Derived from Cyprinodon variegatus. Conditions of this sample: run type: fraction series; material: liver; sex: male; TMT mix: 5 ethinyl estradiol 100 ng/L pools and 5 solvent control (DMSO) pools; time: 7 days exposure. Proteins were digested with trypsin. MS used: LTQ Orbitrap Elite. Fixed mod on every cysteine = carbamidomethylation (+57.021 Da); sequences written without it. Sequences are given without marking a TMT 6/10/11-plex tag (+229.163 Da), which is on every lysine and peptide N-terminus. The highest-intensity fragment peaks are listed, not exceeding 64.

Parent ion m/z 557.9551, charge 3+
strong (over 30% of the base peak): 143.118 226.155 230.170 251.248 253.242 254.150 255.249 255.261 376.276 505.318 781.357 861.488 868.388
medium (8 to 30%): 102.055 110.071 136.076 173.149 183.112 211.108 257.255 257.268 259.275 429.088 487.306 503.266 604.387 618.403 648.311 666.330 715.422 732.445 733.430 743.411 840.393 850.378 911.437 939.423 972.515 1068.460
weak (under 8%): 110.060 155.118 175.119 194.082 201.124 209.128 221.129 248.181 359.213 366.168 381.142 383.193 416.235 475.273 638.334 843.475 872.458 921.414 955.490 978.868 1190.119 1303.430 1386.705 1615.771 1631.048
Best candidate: EGSYDSAEVEK (prob. 99%)
Formula: C66[13C]8H116N14[15N]2O27; Theoretical neutral mass: 1670.8405 Da; Matched intensity: 45%; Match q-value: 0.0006; From protein: Protein S100 (A0A3Q2EE09); Location: 46-56; Species: Cyprinodon variegatus; Measured neutral mass: 1670.843 Da; Order taken from the database: none
Peaks accounted for: 102.06 (immonium E); 136.08 (immonium Y); 230.17 (tag ion); 359.21 (b1); 376.28 (y1); 416.24 (b2); 475.27 (a3); 487.31 (y2-H2O); 503.27 (b3); 505.32 (y2); 604.39 (y3); 638.33 (a4); 666.33 (b4); 715.42 (y4-H2O); 733.43 (y4); 781.36 (b5); 840.39 (a6); 850.38 (b6-H2O); 868.39 (b6); 911.44 (a7); 921.41 (b7-H2O); 939.42 (b7); 1068.46 (b8)